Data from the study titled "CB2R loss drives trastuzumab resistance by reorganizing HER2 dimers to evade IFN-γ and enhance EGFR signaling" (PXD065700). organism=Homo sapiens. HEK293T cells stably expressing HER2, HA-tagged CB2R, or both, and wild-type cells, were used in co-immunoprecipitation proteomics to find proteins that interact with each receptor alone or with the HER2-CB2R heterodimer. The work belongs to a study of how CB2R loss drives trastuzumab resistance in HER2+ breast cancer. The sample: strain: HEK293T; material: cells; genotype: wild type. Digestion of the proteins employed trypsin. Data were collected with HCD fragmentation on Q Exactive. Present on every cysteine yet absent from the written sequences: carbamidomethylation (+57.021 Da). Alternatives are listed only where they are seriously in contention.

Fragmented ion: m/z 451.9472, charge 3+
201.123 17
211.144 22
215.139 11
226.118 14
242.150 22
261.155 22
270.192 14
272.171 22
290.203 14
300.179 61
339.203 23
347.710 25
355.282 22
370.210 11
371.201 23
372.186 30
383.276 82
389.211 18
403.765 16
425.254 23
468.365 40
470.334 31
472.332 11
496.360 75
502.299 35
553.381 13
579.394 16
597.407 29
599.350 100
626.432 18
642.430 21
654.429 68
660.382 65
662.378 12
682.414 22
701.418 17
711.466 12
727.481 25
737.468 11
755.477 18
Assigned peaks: y2 +NK = 261.155 | y3 +Q = 389.211 | y4 +L = 502.299 | y5 +P = 599.350 | y5 2+ = 300.179 | b2 +RI = 270.192 | b3 +L = 383.276 | b4 +L = 496.360 | b5 +T = 597.407 | b6 +G = 654.429 | b7 +T = 755.477 | y3-H2O = 371.201 | y3-NH3 = 372.186 | y7-H2O 2+ = 370.210 | b5-H2O = 579.394 | b5-H2O 2+ = 290.203 | b7-H2O = 737.468 | a3 = 355.282 | a4 = 468.365 | a6 = 626.432 | a7 = 727.481 | int. PL = 211.144 | int. LT = 215.139 | int. LQ = 242.150 | int. PLQ = 339.203
Interpretation: RILLTGTPLQNK
Estimated confidence: about even, 50%
Also possible: RLLLTGTPLQNK (about even, 50%)
Observed mass: 1352.820 Da